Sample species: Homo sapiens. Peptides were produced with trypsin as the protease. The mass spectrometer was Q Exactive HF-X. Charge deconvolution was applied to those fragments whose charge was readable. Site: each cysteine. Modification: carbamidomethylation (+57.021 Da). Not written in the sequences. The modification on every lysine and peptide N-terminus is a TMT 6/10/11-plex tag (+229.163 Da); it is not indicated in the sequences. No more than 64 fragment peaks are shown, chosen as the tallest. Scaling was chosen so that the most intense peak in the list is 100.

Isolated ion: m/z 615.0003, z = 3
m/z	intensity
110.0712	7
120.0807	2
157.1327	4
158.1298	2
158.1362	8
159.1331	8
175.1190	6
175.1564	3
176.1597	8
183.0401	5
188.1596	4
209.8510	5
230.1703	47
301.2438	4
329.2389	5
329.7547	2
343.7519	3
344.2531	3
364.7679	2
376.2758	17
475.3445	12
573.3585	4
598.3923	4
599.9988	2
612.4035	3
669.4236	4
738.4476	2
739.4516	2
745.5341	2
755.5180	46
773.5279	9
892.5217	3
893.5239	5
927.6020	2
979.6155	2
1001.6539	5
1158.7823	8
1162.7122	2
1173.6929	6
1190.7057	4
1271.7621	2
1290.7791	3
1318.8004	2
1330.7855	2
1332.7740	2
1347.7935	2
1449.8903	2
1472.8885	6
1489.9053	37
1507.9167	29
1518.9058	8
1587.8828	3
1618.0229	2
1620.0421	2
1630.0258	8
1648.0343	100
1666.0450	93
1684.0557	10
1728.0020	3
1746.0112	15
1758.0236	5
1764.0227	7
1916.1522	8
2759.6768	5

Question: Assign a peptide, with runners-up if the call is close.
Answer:
* VKS[Phospho]PGS[Phospho]GHVK (0.99)

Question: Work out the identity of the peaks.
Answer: [(110.0712, "immonium H"), (230.1703, "whole tag"), (301.2438, "a1"), (329.2389, "b1"), (343.7519, "b2²⁺"), (376.2758, "y1"), (475.3445, "y2"), (612.4035, "y3"), (669.4236, "y4"), (738.4476, "y5-H3PO4"), (755.5180, "b3-H3PO4"), (892.5217, "y7-H3PO4")]

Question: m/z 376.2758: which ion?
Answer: The peak at m/z 376.2758 is assigned to y1, which represents the last residue (K), charge 1+.